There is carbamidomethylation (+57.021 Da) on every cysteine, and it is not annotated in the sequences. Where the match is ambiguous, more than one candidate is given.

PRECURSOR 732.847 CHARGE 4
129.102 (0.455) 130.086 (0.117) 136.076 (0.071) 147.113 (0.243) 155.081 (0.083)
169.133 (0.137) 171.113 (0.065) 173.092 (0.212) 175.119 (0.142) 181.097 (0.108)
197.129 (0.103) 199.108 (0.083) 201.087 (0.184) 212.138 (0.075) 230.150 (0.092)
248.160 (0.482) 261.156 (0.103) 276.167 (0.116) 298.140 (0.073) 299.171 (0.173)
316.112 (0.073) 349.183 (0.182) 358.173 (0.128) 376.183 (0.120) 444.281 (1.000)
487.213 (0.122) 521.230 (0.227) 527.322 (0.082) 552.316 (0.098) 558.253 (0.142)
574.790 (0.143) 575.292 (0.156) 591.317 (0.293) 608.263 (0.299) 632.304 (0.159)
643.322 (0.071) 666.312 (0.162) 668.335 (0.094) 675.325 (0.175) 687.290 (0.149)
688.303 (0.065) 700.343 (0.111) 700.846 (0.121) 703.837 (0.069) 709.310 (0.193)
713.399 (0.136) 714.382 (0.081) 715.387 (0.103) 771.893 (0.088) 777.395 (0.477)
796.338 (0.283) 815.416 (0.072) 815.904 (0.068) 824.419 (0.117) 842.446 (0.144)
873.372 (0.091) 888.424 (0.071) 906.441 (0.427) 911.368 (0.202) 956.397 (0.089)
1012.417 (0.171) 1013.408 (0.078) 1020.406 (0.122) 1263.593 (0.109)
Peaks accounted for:
175.119: y1 +R
349.183: y3 +SS
521.230: y5 +GD
608.263: y6 +S
709.310: y7 +T
796.338: y8 +S
911.368: y9 +D
1012.417: y10 +T
666.312: b6
824.419: b16²⁺
771.893: b15-H2O²⁺
815.416: b16-H2O²⁺
815.904: b16-NH3²⁺
298.140: PAE internal
Match: [-17.0265]-QEKPAEKPAETPVATSPTATDSTSGDSSR
Estimated probability: 90%
Monoisotopic mass: 2927.3632 Da; Backbone bonds with an ion: 10 of 28; Protein: UV excision repair protein RAD23 homolog B (RAD23B, P54727); Position in protein: 145-173; Observed mass: 2927.359 Da; Order not shown by the fragments: Q1-E6, K7-S16, P17-A19, G25-D26

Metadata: Source organism: Homo sapiens. Conditions of this sample: strain: VCaP; material: prostate cancer cell line. Cleavage enzyme: trypsin. MS/MS on Q Exactive Plus, fragmentation by HCD.